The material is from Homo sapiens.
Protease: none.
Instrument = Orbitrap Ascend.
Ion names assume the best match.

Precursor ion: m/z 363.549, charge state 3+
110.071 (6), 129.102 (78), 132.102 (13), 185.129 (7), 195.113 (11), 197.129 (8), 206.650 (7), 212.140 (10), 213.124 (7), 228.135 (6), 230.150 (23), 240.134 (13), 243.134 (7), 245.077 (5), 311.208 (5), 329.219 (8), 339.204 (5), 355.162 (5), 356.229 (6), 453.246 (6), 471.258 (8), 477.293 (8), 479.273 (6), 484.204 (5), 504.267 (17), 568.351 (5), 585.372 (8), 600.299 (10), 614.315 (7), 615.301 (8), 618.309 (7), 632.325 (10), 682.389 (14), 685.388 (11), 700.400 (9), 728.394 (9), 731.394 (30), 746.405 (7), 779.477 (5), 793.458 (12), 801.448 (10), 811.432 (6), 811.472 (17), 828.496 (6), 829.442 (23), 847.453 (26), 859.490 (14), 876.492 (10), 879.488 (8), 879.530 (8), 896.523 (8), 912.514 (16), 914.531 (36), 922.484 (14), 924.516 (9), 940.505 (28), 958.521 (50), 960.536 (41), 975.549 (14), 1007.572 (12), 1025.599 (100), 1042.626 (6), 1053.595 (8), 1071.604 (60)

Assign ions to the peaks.
960.536 -> y8; 731.394 -> y6; 940.505 -> b8-17; 230.150 -> b2; 504.267 -> y4; 811.472 -> b7-17; 859.490 -> y7; 132.102 -> y1; 632.325 -> y5; 212.140 -> b2-18; 329.219 -> internal TKV; 615.301 -> y5-17; 585.372 -> b5; 471.258 -> internal VQKD; 243.134 -> y2-18; 614.315 -> y5-18; 213.124 -> b2-17; 828.496 -> b7; 479.273 -> b8^2; 356.229 -> internal KVQ; 311.208 -> internal TKV-18; 568.351 -> b5-17

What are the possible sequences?
KTKVQKDEI, probability 99%

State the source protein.
Probable helicase senataxin (SETX, Q7Z333), residues 779 to 787.

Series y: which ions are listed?
y1, y4, y5, y6, y7 and y8.

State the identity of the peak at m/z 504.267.
The peak at m/z 504.267 comes from y4, that is, the last 4 residues (KDEI), charge 1+.